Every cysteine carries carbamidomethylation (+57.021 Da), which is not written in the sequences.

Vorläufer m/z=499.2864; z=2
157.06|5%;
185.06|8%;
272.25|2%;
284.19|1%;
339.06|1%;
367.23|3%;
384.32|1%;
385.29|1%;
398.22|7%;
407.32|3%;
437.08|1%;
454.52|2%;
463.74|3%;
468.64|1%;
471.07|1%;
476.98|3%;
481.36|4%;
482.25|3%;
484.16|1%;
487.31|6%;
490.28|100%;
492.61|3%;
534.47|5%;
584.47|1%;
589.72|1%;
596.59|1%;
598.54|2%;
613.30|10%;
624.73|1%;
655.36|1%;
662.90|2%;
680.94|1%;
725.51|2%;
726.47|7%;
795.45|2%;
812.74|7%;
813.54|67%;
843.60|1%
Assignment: ALSIDTIEK[Label:13C(6)15N(2)]
Assignment confidence: very strong, 99%
Modifications: a heavy SILAC label on K9
Chemical formula: C37[13C]6H76N8[15N]2O16
Calculated mass: 996.5583 Da
Precursor error: -0.0 ppm
Matched intensity: 81%
Bond coverage: 5 of 8
Protein match: Transketolase (tkt, P66962)
Location: 15-23
Species: Staphylococcus aureus
Stretches of unproven order: D5-I7, E8-K9
Fragment matches: 157.06 is a2; 185.06 is b2; 272.25 is b3; 284.19 is y2; 367.23 is b4-H2O; 385.29 is b4; 398.22 is y7-H2O²⁺; 407.32 is y7²⁺; 463.74 is y8²⁺; 481.36 is y4-NH3; 490.28 is p-H2O²⁺; 613.30 is y5; 726.47 is y6; 813.54 is y7

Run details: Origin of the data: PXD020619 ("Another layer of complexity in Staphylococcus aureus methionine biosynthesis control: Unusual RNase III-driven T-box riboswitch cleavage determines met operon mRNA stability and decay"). Sample organism: Staphylococcus aureus subsp. aureus str. Newman. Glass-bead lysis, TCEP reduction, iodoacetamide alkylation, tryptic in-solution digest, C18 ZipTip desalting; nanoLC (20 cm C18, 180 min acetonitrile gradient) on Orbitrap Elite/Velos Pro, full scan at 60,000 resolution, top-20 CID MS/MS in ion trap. The protease used was trypsin. For these spectra the fragmentation method was CID. Fragment tolerance: 0.5 m/z.